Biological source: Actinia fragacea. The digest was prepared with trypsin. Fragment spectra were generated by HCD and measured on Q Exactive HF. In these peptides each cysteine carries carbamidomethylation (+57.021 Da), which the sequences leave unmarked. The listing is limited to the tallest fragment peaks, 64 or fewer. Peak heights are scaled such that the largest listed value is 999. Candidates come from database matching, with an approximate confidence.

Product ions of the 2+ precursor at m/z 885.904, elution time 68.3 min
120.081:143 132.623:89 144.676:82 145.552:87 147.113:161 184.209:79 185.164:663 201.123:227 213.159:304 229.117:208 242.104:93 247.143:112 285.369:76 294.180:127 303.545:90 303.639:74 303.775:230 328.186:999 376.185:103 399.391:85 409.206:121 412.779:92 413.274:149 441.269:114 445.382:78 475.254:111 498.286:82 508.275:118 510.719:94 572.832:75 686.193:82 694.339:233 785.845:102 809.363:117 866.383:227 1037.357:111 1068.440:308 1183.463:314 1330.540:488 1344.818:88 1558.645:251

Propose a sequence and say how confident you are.
VIDIFDSDGN[Deamidated]GEVDFK [confident]

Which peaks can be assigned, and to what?
147.113	y1
294.180	y2
409.206	y3
508.275	y4
694.339	y6
809.363	y7
866.383	y8
1068.440	y10
1183.463	y11
1330.540	y12
1558.645	y14
213.159	b2
328.186	b3
441.269	b4
185.164	a2
413.274	a4
201.123	internal-ID-CO
229.117	internal-ID
376.185	internal-DIF
120.081	imm(F)

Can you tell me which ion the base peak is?
The identity of the m/z 328.186 peak is b3: the first 3 residues (VID), charge 1+.

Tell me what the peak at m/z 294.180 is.
Identity of m/z 294.180: y2 - the last 2 residues (FK), charge 1+.

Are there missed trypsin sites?
No missed sites.